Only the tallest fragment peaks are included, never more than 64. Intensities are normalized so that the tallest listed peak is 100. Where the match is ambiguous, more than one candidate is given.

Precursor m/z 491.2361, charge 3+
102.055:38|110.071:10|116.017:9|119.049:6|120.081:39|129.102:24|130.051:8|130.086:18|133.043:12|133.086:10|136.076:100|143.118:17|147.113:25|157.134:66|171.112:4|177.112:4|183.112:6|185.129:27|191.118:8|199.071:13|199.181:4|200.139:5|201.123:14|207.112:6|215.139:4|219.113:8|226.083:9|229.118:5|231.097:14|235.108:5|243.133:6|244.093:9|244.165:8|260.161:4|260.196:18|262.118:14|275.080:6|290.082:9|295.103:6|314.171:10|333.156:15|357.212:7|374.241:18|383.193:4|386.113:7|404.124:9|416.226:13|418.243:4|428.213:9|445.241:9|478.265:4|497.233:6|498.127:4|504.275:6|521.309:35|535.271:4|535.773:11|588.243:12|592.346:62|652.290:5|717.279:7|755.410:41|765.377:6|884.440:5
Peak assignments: y1 +K (147.113); y2 +L (260.196); y3 +N (374.241); y4 +F (521.309); y5 +A (592.346); y6 +Y (755.410); b2 +AI (185.129); b3 +E (314.171); b4 +N (428.213); b5 +C(+57.02) (588.243); y1-18 (129.102); y1-17 (130.086); y3-17 (357.212); a2 (157.134); int. AF-28 (191.118); int. YA-28 (207.112); int. IE-28 (215.139); int. AF (219.113); int. EN-18 (226.083); int. YA (235.108); int. IE (243.133); int. EN (244.093); int. FN (262.118); int. NC(+57.02) (275.080); int. C(+57.02)E (290.082); int. AFN (333.156); int. ENC(+57.02)-18 (386.113); int. ENC(+57.02) (404.124); immonium E (102.055); immonium F (120.081); immonium C(cam) (133.043); immonium Y (136.076)
Sequence: AIENC(+57.02)EYAFNLK (confidence 99%)
Modified residues: carbamidomethylation on C5
Calculated mass: 1470.6813 Da
Matched intensity: 74%
Bonds covered: 10 of 11
Protein: Mothers against decapentaplegic homolog 2 (SMAD2, Q15796)
Position in protein: 145-156
Organism: Homo sapiens
Observed mass: 1470.686 Da
Order taken from the database: A1-I2

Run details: Sampled organism(s): Homo sapiens. Proteins were subjected to digestion with trypsin. Fragmentation = HCD.